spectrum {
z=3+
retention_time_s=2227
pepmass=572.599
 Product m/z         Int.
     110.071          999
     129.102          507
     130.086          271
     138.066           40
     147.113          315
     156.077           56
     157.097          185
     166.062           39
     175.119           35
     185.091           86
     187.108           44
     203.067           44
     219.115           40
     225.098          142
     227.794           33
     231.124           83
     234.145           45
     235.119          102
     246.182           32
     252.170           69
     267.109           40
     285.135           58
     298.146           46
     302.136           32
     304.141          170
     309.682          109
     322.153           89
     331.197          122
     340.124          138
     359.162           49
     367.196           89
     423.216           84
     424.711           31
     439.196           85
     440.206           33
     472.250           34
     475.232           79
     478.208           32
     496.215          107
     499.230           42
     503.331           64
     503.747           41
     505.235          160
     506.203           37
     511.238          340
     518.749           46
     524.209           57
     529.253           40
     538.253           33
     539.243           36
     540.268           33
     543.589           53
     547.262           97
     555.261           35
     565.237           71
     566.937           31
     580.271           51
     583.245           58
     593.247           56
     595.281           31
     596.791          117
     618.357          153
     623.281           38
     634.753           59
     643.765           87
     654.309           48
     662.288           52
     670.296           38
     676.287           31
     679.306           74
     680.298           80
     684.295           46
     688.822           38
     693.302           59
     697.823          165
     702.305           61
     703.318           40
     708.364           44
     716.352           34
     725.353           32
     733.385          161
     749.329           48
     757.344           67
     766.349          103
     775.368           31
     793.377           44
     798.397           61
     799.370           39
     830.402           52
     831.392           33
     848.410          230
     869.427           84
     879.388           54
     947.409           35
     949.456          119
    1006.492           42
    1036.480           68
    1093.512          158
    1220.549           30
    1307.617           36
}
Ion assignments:
110.071 → immonium H
129.102 → y1-18
130.086 → y1-17
147.113 → y1
157.097 → a2
185.091 → b2
203.067 → int. SD
225.098 → int. HS
235.119 → int. PH
246.182 → y2
252.170 → y4(2+)
302.136 → int. SDV
304.141 → b3-18
309.682 → y5(2+)
322.153 → b3
340.124 → int. HSD
367.196 → y6(2+)
424.711 → y7(2+)
439.196 → int. HSDV
472.250 → int. DRTV
475.232 → y8(2+)
496.215 → a5
503.331 → y4
506.203 → b5-18
511.238 → y14(3+)
518.749 → y9(2+)
524.209 → b5
538.253 → y10-18(2+)
543.589 → y15(3+)
547.262 → y10(2+)
596.791 → y11(2+)
618.357 → y5
623.281 → b6
654.309 → y12(2+)
662.288 → b7-18
676.287 → b13-18(2+)
680.298 → b7
688.822 → y13-18(2+)
697.823 → y13(2+)
716.352 → y6-17
733.385 → y6
749.329 → b8-18
757.344 → y14-18(2+)
766.349 → y14(2+)
830.402 → y7-18
831.392 → y7-17
848.410 → y7
949.456 → y8
1036.480 → y9
1093.512 → y10
1307.617 → y12
Proposed sequence: SPHSDVGSTDDDRTVK (0.99)
PTMs: none
Calculated mass: 1714.7758 Da
Explained intensity: 71%
Bonds covered: 14 of 15
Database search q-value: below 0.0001
Organism: Mus musculus
Neutral mass: 1714.775 Da
Residues whose order the peaks leave open: R13-T14
Probable second peptide in the scan: KHEEAIHAVAC(+57.02)HPSK, 3+, precursor 571.95. Ions: y2 234.145, y3 331.197, b5 595.281, b6 708.364, y7 798.397, y8 869.427, y9 1006.492

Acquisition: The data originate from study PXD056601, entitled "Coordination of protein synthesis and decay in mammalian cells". In terms of species, the sample is from Mus musculus. The study asks how changes in global protein synthesis rates alter protein degradation and dilution rates in mammalian cells. It combines live-cell imaging and modelling with label-free proteomics of mouse fibroblasts (NIH/3T3) and mouse embryonic stem cells (CGR8) treated with cycloheximide or DMSO vehicle. Proteolytic enzyme: trypsin. The mass spectrometer used was Orbitrap Exploris 480, with HCD as the fragmentation method.